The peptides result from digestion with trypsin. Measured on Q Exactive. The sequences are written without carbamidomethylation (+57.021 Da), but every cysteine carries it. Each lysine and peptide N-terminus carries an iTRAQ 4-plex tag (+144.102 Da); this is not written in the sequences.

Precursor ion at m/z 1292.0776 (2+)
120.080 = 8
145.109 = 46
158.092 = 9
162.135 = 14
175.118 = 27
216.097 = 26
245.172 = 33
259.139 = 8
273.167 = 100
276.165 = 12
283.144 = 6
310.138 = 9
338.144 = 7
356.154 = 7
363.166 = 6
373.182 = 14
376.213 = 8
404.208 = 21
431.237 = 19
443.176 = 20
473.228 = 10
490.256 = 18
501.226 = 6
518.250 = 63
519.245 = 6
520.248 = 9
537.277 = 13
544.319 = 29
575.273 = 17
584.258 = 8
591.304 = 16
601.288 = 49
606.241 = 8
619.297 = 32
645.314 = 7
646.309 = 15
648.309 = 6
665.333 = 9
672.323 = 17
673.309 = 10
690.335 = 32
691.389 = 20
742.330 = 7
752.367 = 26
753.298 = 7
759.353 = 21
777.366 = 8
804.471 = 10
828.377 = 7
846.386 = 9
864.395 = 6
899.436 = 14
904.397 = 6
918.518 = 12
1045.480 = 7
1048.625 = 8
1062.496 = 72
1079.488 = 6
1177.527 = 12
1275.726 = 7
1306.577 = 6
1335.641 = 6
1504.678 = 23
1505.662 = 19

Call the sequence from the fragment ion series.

The precursor m/z of 1292.0776 at charge 2+ translates to a neutral mass of 2582.141 Da.

y series, C-terminal end first, starting from the mass of water plus a proton (19.018):
y1 175.118: +156.100 = R
y2 276.165: +101.047 = T
y4 537.277: +261.112 = maybe F + N; order not shown
y5 665.333: +128.056 = Q
y6 752.367: +87.034 = S
y7 899.436: +147.069 = F
y8 1062.496: +163.060 = Y
y9 1177.527: +115.031 = D
y10 1306.577: +129.050 = E
y12 1504.678: +198.101 = maybe P + T; order not shown
The gap from the last y ion to the whole peptide (MH+) is 1078.47, which corresponds to an unassigned stretch

Reading the b ions from the N-terminus, with a proton (1.007) as the start:
b1 273.167: +272.160 = Q with the terminal +144.10
b2 404.208: +131.041 = M
b3 518.250: +114.042 = N
b4 619.297: +101.047 = T
b5 690.335: +71.038 = A
b6 777.366: +87.031 = S
b7 864.395: +87.029 = S
b9 1079.488: +215.093 = maybe N + T, or Q + S; order not shown

Combined: QMNTASS(215.093 Da)(198.101 Da)EDYFSQ(261.112 Da)TR. These steps give only the mass of each gap.

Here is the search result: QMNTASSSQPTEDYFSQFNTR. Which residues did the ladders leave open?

215.093 Da is SQ, whose residues add up to 215.091.
198.101 Da is PT, whose residues add up to 198.100.
261.112 Da is FN, whose residues add up to 261.111.
Peptide mass: 2582.147 Da (calculated).

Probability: 99%
Annotation: 273.167 -> b1 | 1062.496 -> y8 | 518.250 -> b3 | 601.288 -> b4-H2O | 145.109 -> cleaved tag | 245.172 -> a1 | 690.335 -> b5 | 619.297 -> b4 | 175.118 -> y1 | 216.097 -> internal-NT | 752.367 -> y6 | 1504.678 -> y12 | 404.208 -> b2 | 759.353 -> b6-H2O | 443.176 -> internal-PTED | 490.256 -> a3 | 672.323 -> b5-H2O | 591.304 -> a4 | 899.436 -> y7 | 373.182 -> y3-NH3 | 537.277 -> y4 | 1177.527 -> y9 | 276.165 -> y2 | 673.309 -> b5-NH3 | 520.248 -> y4-NH3 | 158.092 -> y1-NH3 | 665.333 -> y5 | 846.386 -> b7-H2O | 777.366 -> b6 | 606.241 -> internal-PTEDY | 376.213 -> a2 | 120.080 -> imm. F | 259.139 -> y2-NH3 | 1045.480 -> y8-NH3 | 363.166 -> internal-FSQ | 1306.577 -> y10 | 648.309 -> y5-NH3 | 501.226 -> b3-NH3 | 1079.488 -> b9 | 864.395 -> b7